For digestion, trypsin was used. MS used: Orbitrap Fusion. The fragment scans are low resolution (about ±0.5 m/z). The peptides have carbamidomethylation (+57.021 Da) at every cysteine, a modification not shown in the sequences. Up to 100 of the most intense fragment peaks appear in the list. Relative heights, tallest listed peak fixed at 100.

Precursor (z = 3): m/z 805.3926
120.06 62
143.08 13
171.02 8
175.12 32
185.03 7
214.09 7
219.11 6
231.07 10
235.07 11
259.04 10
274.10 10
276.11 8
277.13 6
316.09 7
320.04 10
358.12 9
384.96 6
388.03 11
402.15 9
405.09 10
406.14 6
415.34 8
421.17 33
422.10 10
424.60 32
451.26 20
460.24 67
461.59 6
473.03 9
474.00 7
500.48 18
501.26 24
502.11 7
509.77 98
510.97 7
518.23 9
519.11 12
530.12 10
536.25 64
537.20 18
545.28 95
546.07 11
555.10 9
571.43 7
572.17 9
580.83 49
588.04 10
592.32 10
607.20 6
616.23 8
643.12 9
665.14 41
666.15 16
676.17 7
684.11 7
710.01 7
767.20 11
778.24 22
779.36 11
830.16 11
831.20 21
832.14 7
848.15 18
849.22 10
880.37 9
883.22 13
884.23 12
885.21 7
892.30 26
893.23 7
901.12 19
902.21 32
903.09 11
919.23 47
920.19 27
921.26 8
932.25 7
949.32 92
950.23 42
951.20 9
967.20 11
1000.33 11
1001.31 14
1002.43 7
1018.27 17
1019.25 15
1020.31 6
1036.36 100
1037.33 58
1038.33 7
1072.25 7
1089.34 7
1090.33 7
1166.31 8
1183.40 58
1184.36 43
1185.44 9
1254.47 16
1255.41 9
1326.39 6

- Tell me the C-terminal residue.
  Arginine, symbol R.

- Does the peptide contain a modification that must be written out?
  No, nothing to report.

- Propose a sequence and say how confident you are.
  1) QFELSNEAVAAAFSGNLEDFVR 0.99

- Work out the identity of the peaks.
  120.06 is imm F | 175.12 is y1 | 274.10 is y2 | 276.11 is b2 | 388.03 is b3-NH3 | 405.09 is b3 | 421.17 is y3 | 422.10 is y3 isotope | 424.60 is b7++ | 509.77 is b9++ | 518.23 is b4 or y4-H2O | 519.11 is y4-NH3 or y9++ | 536.25 is y4 | 537.20 is y4 isotope | 545.28 is b10++ | 580.83 is b11++ | 588.04 is b5-NH3 | 592.32 is y10++ | 607.20 is b12-H2O++ | 616.23 is b12++ | 665.14 is y5 | 666.15 is y5 isotope | 778.24 is y6 | 779.36 is y6 isotope | 830.16 is b7-H2O | 831.20 is b7-NH3 | 832.14 is b7-NH3 isotope | 848.15 is b7 or y16++ | 892.30 is y7 | 893.23 is y7 isotope | 902.21 is b8-NH3 | 903.09 is b8-NH3 isotope | 919.23 is b8 | 920.19 is b8 isotope | 932.25 is y8-NH3 | 949.32 is y8 | 950.23 is y8 isotope | 1000.33 is b9-H2O | 1001.31 is b9-NH3 | 1002.43 is b9-NH3 isotope | 1018.27 is b9 | 1036.36 is y9 | 1037.33 is y9 isotope | 1089.34 is b10 | 1183.40 is y10 | 1184.36 is y10 isotope | 1254.47 is y11 | 1255.41 is y11 isotope

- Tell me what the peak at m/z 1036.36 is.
  The ion y9 gives the peak at m/z 1036.36; it corresponds to the last 9 residues (SGNLEDFVR), charge 1+.

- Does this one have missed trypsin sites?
  There are none.

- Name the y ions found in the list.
  y1, y2, y3, y4, y5, y6, y7, y8, y9, y10 and y11.